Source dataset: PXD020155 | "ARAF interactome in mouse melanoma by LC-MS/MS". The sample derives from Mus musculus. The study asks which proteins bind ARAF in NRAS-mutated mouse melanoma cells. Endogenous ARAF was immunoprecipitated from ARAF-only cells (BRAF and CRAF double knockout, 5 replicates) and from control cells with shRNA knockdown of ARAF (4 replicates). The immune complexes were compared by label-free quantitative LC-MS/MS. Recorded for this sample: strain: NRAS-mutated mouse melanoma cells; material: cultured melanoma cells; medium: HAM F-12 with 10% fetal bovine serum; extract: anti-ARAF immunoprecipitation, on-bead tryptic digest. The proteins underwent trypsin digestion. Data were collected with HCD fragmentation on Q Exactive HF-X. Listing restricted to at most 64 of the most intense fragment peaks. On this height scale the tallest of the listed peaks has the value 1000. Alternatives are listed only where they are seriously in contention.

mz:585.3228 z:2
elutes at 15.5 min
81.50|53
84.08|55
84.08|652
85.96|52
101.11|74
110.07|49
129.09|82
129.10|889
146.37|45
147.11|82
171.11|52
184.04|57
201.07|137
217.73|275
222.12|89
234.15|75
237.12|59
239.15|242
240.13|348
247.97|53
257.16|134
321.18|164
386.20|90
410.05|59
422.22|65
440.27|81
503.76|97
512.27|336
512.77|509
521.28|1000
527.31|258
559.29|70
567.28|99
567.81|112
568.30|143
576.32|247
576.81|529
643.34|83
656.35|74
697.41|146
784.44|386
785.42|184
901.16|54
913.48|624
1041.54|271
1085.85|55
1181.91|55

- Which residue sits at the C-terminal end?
  K, that is, lysine.

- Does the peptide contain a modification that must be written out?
  None to report.

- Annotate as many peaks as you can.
  y1: 147.11
y3: 440.27
y4: 527.31
y6: 697.41
y7: 784.44
y8: 913.48
y9: 1041.54
y9++: 521.28
b2: 257.16
b3: 386.20
b6: 643.34
b9++: 512.27
y1-H2O: 129.10
y9-NH3++: 512.77
b2-H2O: 239.15
b2-NH3: 240.13
b9-NH3++: 503.76
a1: 101.11
p-H2O++: 576.32
p-NH3++: 576.81
int. GI: 171.11
immonium K-NH3: 84.08
immonium H: 110.07

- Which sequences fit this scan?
  KQESGISHRK
ID confidence: almost certain